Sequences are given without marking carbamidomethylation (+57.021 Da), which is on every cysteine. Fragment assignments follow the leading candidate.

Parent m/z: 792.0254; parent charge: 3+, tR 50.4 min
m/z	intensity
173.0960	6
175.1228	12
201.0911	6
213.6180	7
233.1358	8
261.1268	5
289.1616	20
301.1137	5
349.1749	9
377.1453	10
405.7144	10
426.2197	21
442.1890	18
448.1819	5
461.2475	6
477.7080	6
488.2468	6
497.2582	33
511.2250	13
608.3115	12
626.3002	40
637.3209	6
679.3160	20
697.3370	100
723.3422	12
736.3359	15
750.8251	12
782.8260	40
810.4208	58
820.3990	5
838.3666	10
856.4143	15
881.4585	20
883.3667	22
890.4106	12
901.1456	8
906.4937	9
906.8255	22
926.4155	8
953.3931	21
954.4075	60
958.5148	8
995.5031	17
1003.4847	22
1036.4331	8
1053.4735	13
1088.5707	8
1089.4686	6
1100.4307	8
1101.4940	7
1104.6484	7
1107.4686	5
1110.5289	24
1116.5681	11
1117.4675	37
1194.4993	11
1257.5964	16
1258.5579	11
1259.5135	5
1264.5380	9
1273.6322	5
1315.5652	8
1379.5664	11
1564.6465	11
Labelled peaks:
289.1616  y3+ +GGR
426.2197  y4+ +H
497.2582  y5+ +A
626.3002  y6+ +E
697.3370  y7+ +A
349.1749  y7++
810.4208  y8+ +L
405.7144  y8++
881.4585  y9+ +A
995.5031  y10+ +N
1110.5289  y11+ +D
1257.5964  y12+ +F
511.2250  b4+
679.3160  b6+ +PA
736.3359  b7+ +G
883.3667  b8+ +M[+15.9949]
442.1890  b8++
954.4075  b9+ +A
477.7080  b9++
1117.4675  b10+ +Y
1264.5380  b11+ +F
1379.5664  b12+ +D
1564.6465  b14+ +NA
782.8260  b14++
890.4106  b9-CH4SO+
1053.4735  b10-CH4SO+
1315.5652  b12-CH4SO+
926.4155  a9+
301.1137  internal DNA
377.1453  internal FDN
448.1819  internal FDNA
Possible peptides:
* [-17.0265]-QENRPAGM[+15.9949]AYFDNALAEAHGGR [0.99]
Mods: cyclisation to pyroglutamate on the N-terminus and oxidation on M8; Error: -0.5 ppm; Intensity explained: 69%; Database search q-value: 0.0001; Neutral mass: 2373.054 Da; Order not shown by the fragments: Q1-R4, P5-A6, G20-R22

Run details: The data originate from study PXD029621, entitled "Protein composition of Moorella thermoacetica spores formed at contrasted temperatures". Material from Moorella thermoacetica ATCC 39073 was analysed. Spores lysed by bead beating, proteins given a short SDS-PAGE migration and in-gel trypsin digestion; nanoLC C18 75-min gradient on a Q Exactive Plus, data-dependent HCD, label-free spectral counting. The sample: strain: ATCC 39073; material: spores; treatment: sporulation at 55 °C; medium: meat liver agar; extract: total spore protein extract. The sample was digested using trypsin. The measurements used Exactive Plus as the mass spectrometer and HCD for fragmentation.